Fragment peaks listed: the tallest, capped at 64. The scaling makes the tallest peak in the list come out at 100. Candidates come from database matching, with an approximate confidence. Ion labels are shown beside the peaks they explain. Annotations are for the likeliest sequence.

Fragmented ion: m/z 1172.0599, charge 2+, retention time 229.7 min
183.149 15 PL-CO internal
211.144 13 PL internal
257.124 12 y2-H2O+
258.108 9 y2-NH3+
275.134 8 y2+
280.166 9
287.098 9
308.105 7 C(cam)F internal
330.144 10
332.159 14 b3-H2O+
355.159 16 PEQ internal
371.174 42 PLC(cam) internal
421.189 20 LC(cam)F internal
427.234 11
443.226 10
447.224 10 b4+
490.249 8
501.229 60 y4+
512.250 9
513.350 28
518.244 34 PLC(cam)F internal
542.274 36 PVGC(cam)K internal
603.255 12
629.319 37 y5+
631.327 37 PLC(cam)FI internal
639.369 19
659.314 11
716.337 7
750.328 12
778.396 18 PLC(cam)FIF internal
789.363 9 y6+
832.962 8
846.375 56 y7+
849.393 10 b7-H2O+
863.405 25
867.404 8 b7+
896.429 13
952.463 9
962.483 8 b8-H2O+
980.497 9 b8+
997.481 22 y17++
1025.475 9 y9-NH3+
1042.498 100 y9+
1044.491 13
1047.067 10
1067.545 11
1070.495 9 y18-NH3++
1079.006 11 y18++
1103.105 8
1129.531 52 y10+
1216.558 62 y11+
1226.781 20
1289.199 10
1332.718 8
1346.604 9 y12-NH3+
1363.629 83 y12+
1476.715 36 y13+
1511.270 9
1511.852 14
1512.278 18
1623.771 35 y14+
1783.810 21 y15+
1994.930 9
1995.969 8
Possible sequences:
* VSYPLC(cam)FIFSSPVGC(cam)KPEQQ [0.99]
Chemical formula: C106H159N25O31S2
Calculated mass: 2342.1075 Da
Explained intensity: 73%
Bond coverage: 15 of 19
Stretches of unproven order: V1-S2, P12-V13, P17-E18

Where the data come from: Sample species: Homo sapiens. Sample details: material: peripheral blood mononuclear cell nuclear extract; treatment: none (nuclear proteome); extract: nuclear extract, FASP digest; method: label-free, SAX fractionation; fraction: SAX pH 6. Tandem mass spectra were obtained by HCD.